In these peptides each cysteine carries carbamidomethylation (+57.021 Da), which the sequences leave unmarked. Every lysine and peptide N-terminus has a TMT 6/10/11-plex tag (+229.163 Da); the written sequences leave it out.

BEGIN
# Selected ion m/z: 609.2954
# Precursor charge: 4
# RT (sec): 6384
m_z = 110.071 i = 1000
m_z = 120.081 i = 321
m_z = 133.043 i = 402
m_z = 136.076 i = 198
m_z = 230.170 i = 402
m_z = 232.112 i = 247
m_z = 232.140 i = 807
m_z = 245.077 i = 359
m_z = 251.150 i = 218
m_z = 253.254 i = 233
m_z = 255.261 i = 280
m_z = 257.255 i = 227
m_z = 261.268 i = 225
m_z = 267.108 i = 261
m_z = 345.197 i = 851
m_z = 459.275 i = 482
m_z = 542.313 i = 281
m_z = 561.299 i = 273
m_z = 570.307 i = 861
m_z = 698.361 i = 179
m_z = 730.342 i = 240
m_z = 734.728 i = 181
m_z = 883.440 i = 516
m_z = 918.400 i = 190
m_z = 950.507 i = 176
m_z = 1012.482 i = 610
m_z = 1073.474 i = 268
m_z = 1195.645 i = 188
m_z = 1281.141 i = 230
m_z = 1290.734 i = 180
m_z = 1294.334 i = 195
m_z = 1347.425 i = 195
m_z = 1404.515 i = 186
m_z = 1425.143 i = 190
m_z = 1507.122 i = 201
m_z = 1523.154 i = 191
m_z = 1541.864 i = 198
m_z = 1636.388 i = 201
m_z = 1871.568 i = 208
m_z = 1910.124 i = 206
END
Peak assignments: 232.140 y2 +GR, 561.299 y5 +TID, 698.361 y6 +H, 883.440 y8 +GQ, 1012.482 y9 +E, 345.197 b1 +D, 570.307 b3 +PQ, 730.342 b4 +C, 1073.474 b7 +VDE, 542.313 a3, 245.077 internal DE, 251.150 internal LH, 267.108 internal HE, 110.071 imm(H), 133.043 imm(C(cam)), 230.170 intact tag
Candidate: DPQCVDEVLHEGQHTIDGR - 0.99
Mods: only the fixed ones
Molecular formula: C98[13C]4H161N30[15N]O36S
Calculated monoisotopic mass: 2433.1546 Da
Mass error: -0.9 ppm
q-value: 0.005
Protein: RNA-binding protein Musashi (MGAL_10B036119, A0A8B6D2Y9)
Residues: 58-76
Protein's organism: Mytilus galloprovincialis
Precursor neutral mass: 2433.152 Da
Residues the ladder does not order: P2-Q3, V5-E7, V8-H10, G12-Q13, T15-D17, G18-R19

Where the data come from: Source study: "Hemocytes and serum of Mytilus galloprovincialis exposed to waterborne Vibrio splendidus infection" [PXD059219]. The origin of the sample is Mytilus galloprovincialis. Recorded for this sample: run type: fraction series; material: hemocytes; tmt mix: 5 control and 5 Vibrio splendidus infected pools; fraction: high pH fraction 3. Enzyme used for proteolysis: trypsin. Note that the instrument was LTQ Orbitrap Elite.